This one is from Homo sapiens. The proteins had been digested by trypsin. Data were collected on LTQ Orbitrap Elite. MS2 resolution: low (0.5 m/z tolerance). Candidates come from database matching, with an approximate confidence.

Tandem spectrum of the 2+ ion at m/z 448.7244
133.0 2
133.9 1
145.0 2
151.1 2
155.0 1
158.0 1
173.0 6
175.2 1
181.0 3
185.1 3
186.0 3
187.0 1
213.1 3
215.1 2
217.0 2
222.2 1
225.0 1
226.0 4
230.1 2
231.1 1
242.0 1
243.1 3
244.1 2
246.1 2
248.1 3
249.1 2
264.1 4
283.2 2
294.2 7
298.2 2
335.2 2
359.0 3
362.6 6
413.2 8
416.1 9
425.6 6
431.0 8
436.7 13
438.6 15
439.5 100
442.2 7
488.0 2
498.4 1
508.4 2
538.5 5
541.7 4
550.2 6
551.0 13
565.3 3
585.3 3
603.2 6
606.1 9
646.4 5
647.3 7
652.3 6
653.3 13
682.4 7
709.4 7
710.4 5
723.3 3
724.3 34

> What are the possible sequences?
* ATADEDLR[+6.0201], probability 99%

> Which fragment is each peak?
- 173.0: b2
- 181.0: y1
- 226.0: b3-18
- 294.2: y2
- 413.2: y7^2
- 439.5: p-18^2
- 603.2: b6
- 653.3: y5
- 724.3: y6